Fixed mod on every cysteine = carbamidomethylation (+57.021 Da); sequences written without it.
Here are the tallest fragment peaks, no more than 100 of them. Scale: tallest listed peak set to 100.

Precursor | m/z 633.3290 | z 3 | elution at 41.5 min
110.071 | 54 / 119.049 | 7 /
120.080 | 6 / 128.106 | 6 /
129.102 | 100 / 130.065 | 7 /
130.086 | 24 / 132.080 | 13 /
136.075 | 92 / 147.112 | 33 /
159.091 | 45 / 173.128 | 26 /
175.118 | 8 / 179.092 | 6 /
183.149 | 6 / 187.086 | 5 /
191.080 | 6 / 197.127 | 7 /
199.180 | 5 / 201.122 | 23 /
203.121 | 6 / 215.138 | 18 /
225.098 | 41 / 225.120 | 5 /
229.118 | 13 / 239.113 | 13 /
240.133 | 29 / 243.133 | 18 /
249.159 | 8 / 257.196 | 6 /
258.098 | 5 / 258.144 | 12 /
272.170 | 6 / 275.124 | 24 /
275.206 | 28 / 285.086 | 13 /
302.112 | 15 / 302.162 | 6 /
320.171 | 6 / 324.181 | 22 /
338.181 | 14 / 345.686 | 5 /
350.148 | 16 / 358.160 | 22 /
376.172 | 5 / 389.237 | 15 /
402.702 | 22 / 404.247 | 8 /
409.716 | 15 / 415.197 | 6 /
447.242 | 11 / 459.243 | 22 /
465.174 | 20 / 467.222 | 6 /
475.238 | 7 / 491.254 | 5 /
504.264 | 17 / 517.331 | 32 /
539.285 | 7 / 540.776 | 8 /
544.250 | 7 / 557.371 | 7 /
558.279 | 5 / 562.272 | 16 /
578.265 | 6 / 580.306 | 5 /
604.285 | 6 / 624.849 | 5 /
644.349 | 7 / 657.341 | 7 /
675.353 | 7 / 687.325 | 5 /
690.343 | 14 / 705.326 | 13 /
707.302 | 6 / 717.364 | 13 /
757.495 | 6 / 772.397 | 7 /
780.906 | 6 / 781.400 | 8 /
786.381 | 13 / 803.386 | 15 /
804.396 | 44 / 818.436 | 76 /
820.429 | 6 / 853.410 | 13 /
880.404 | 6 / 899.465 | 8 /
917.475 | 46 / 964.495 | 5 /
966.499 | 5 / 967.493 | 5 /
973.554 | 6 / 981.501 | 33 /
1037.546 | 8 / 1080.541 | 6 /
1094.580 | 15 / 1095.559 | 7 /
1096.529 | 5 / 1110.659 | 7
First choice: VTHHSIELYWDLEKK (very high, 99%)
Monoisotopic mass: 1896.9734 Da | Mass error: -4.3 ppm | Intensity explained: 76% | Source protein: Fibronectin type 3 and ankyrin repeat domains protein 1 (FANK1, Q8TC84) | Taxon: Homo sapiens | Stretches of unproven order: V1-T2, W10-D11
Marked peaks: y(1)-H2O at 129.10; immonium Y at 136.08; y(6) at 818.44; immonium H at 110.07; b(8) at 917.48; immonium W at 159.09; b(7) at 804.40; int(HS) at 225.10; y(7) at 981.50; y(1) at 147.11; y(4) at 517.33; int(EK-H2O) at 240.13; y(2) at 275.21; a(2) at 173.13; int(HH) at 275.12; y(1)-NH3 at 130.09; b(2) at 201.12; int(DLE) at 358.16; b(8)++ at 459.24; b(7)++ at 402.70; int(YWD) at 465.17; int(IE-CO) at 215.14; int(IE) at 243.13; int(YW) at 350.15; b(5) at 562.27; y(6)++ at 409.72; y(8) at 1094.58; b(13)-H2O++ at 803.39; int(WD) at 302.11; b(3) at 338.18; b(4)-H2O++ at 229.12; b(7)-H2O at 786.38; int(TH) at 239.11; int(EK) at 258.14; a(4) at 447.24; y(3) at 404.25; y(12)++ iso1 at 781.40; b(9)++ at 540.78; b(8)-H2O at 899.47; b(6) at 675.35; b(4) at 475.24; y(12)-NH3++ at 772.40; b(6)-H2O at 657.34; y(8)-NH3++ at 539.29; y(12)++ at 780.91; b(9) at 1080.54; y(2)-H2O at 257.20; b(3)-H2O at 320.17; int(HSIE) at 467.22; int(WDL) at 415.20; int(THH) at 376.17; y(7)++ at 491.25

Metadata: Biological source: Homo sapiens. The digest was prepared with trypsin. Frag. method: HCD.